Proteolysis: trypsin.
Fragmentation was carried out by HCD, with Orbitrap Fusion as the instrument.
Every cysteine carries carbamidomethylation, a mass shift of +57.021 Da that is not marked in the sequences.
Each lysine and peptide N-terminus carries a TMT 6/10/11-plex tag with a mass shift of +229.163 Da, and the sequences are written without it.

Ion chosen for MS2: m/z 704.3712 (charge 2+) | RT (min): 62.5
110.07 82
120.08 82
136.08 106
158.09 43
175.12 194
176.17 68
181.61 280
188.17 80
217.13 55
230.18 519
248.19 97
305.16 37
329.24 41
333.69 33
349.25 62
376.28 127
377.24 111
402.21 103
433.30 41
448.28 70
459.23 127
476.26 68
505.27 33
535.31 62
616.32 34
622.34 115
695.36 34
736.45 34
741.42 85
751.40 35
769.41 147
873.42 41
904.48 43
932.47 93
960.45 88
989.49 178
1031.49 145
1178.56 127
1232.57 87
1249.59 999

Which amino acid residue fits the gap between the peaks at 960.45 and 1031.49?
The spacing of 71.04 matches alanine (A), whose residue mass is 71.04.

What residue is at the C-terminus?
The residue is arginine (R).

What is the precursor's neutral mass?
1406.728 Da, from (m/z − 1.00728) × 2.

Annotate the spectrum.
mz,ion
175.12,y1
476.26,y4
873.42,y7
960.45,y8
1031.49,y9
377.24,b1
448.28,b2
535.31,b3
622.34,b4
769.41,b5
932.47,b6
989.49,b7
158.09,y1-NH3
305.16,y2-NH3
402.21,y3-NH3
459.23,y4-NH3
751.40,b5-H2O
349.25,a1
741.42,a5
904.48,a6
695.36,parent-H2O++
120.08,imm F
136.08,imm Y

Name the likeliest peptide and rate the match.
1) FASSFYGPFR 0.99